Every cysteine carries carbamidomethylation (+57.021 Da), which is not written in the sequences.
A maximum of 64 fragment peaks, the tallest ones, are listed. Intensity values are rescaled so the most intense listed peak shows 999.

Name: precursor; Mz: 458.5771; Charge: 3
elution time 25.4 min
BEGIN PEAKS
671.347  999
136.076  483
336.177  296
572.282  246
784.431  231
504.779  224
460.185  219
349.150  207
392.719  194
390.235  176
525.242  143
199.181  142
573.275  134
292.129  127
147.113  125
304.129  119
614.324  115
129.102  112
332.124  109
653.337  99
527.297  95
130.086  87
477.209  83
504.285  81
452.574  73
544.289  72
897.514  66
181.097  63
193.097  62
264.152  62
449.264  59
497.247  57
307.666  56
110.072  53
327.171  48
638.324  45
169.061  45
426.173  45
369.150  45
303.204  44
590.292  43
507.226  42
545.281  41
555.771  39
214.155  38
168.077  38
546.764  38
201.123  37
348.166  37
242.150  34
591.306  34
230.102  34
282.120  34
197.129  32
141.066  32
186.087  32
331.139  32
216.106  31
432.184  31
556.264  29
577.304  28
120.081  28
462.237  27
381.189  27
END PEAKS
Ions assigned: [(671.347, "y7"), (136.076, "imm. Y"), (336.177, "y7²⁺"), (572.282, "b5-H2O"), (784.431, "y8"), (504.779, "y10-NH3²⁺"), (460.185, "b4-NH3"), (349.150, "b3"), (392.719, "y8²⁺"), (390.235, "y4"), (292.129, "int. YQ"), (147.113, "y1"), (614.324, "y6"), (129.102, "y1-H2O"), (332.124, "b3-NH3"), (653.337, "y7-H2O"), (527.297, "y5"), (130.086, "y1-NH3"), (477.209, "b4"), (504.285, "y10-H2O²⁺"), (452.574, "p-H2O³⁺"), (897.514, "y9"), (264.152, "y5²⁺"), (449.264, "y9²⁺"), (307.666, "y6²⁺"), (110.072, "imm. H"), (327.171, "y7-H2O²⁺"), (169.061, "b2-NH3"), (369.150, "int. GSHS"), (303.204, "y3"), (590.292, "b5"), (555.771, "b11-H2O²⁺"), (214.155, "int. QL-CO"), (168.077, "b2-H2O"), (242.150, "int. QL"), (282.120, "int. GSH"), (186.087, "b2"), (331.139, "b3-H2O"), (556.264, "b11-NH3²⁺"), (462.237, "int. GYQL"), (381.189, "int. HSGV")]
Assignment: QGYQLIGSHSGVK (prob. 0.99)
Modifications: none
Calculated mass: 1372.7099 Da
Precursor error: -0.3 ppm
Explained intensity: 80%
Neutral mass: 1372.709 Da
Stretches of unproven order: Q1-G2, G11-V12

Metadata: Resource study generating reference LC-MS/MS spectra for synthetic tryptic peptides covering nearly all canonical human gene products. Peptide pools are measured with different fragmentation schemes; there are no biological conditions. Sample details: run type: standard. Fragmentation: HCD. Source: synthetic peptides.